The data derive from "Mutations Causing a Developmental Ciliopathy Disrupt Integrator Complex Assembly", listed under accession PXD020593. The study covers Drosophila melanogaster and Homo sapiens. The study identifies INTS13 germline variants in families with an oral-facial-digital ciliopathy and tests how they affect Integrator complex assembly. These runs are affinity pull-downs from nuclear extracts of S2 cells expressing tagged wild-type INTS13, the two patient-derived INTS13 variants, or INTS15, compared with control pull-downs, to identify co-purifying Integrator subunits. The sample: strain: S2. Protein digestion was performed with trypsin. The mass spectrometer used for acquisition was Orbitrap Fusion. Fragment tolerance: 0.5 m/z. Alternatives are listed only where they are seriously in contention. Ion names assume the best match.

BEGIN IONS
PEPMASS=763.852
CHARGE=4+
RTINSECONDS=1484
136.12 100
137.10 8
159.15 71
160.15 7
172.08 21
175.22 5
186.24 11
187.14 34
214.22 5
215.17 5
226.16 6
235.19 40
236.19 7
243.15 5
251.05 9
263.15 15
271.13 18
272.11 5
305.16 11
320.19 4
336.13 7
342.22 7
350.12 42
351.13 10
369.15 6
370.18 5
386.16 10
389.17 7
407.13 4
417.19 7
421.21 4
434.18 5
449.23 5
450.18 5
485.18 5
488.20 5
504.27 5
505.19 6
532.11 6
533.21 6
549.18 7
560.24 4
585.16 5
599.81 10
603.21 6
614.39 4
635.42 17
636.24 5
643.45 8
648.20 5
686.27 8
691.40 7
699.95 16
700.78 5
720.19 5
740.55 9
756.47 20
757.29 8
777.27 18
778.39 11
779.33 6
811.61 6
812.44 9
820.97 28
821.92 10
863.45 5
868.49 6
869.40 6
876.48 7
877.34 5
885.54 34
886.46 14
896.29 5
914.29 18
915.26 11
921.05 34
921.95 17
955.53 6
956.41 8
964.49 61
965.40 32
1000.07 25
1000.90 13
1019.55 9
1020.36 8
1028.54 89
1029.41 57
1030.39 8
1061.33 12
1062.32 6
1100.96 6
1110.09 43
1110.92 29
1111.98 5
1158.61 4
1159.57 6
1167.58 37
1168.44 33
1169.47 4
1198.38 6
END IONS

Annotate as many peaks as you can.
136.12  Y immonium
159.15  a2
187.14  b2
271.13  y2-H2O
350.12  b3
351.13  b3 isotope
449.23  b4
485.18  y4-H2O
488.20  b5-H2O
560.24  y5
599.81  y10^2
603.21  b6-NH3
635.42  y11^2
699.95  y12^2
720.19  y6
740.55  y20^3
756.47  y13^2
777.27  y7
778.39  y7 isotope
820.97  y14^2
885.54  y15^2
914.29  y8
915.26  y8 isotope
921.05  y16^2
964.49  y17^2
1000.07  y18^2
1019.55  y19-H2O^2
1028.54  y19^2
1061.33  y9
1062.32  y9 isotope
1110.09  y20^2
1167.58  y21^2
1198.38  y10

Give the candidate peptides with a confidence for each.
SVYVGNVDYGASAEELEAHFHGC(cam)GTINR (99%)